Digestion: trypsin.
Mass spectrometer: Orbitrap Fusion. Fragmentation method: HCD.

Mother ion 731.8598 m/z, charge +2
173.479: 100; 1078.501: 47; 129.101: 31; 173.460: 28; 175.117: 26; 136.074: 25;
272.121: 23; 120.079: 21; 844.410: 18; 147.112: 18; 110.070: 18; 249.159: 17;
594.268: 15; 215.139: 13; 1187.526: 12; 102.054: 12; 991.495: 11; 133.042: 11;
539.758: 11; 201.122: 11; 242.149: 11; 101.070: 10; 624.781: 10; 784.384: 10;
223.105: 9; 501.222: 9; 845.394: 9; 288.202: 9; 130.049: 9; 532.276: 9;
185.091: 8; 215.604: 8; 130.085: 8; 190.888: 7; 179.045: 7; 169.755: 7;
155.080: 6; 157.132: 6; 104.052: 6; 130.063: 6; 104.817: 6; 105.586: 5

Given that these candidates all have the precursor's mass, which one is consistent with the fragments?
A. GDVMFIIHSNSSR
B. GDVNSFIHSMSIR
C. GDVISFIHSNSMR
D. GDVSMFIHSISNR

GDVISFIHSNSMR, labeled C. Tally of matched b and y ions: 2 for A, 3 for B, 7 for C and 2 for D.

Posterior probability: 99%
Identified fragments:
- 104.052: immonium M
- 110.070: immonium H
- 120.079: immonium F
- 175.117: y1+
- 272.121: b3+
- 539.758: y9++
- 594.268: y5+
- 844.410: y7+
- 991.495: y8+
- 1078.501: y9+